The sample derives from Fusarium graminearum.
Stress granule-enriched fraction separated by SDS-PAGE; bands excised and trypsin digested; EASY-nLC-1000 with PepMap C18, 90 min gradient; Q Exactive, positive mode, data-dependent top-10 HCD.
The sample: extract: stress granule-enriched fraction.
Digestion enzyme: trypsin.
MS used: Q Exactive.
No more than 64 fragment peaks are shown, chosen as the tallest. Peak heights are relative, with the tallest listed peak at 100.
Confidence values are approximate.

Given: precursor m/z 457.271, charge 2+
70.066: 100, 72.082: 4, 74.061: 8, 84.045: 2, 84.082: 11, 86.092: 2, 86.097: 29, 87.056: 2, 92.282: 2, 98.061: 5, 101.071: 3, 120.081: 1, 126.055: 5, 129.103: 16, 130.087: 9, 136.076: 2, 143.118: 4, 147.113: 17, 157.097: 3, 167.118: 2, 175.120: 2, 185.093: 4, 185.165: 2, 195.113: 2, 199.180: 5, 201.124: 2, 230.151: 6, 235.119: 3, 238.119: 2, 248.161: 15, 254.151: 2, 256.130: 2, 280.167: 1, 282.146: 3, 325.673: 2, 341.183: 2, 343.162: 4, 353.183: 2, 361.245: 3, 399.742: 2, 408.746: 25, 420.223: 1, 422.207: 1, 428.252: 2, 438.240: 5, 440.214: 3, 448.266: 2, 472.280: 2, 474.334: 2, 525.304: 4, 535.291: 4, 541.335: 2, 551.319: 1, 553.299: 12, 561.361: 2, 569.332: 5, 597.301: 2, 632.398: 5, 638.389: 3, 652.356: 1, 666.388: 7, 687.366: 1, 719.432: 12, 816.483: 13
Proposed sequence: PPSASLITK (confidence 99%)
Elemental formula: C41H72N10O13; Calculated monoisotopic mass: 912.5280 Da; Matched intensity: 84%; Protein: IST1 (FUG_LOCUS89359, A0A2H3HAJ7); Location: 2-10; Species: Gibberella zeae; Neutral mass: 912.527 Da
Annotation: 147.113 [y1] | 248.161 [y2] | 361.245 [y3] | 474.334 [y4] | 561.361 [y5] | 632.398 [y6] | 719.432 [y7] | 816.483 [y8] | 408.746 [y8 2+] | 195.113 [b2] | 282.146 [b3] | 353.183 [b4] | 440.214 [b5] | 553.299 [b6] | 666.388 [b7] | 129.103 [y1-H2O] | 130.087 [y1-NH3] | 230.151 [y2-H2O] | 399.742 [y8-H2O 2+] | 422.207 [b5-H2O] | 535.291 [b6-H2O] | 167.118 [a2] | 254.151 [a3] | 525.304 [a6] | 638.389 [a7] | 448.266 [precursor-H2O 2+] | 157.097 [internal PS-CO] | 185.093 [internal PS] | 201.124 [internal SL] | 238.119 [internal PSA-H2O] | 256.130 [internal PSA] | 343.162 [internal PSAS] | 569.332 [internal PSASLI] | 70.066 [Imm-P] | 74.061 [Imm-T] | 84.082 [Imm-K-NH3] | 86.097 [Imm-L/I]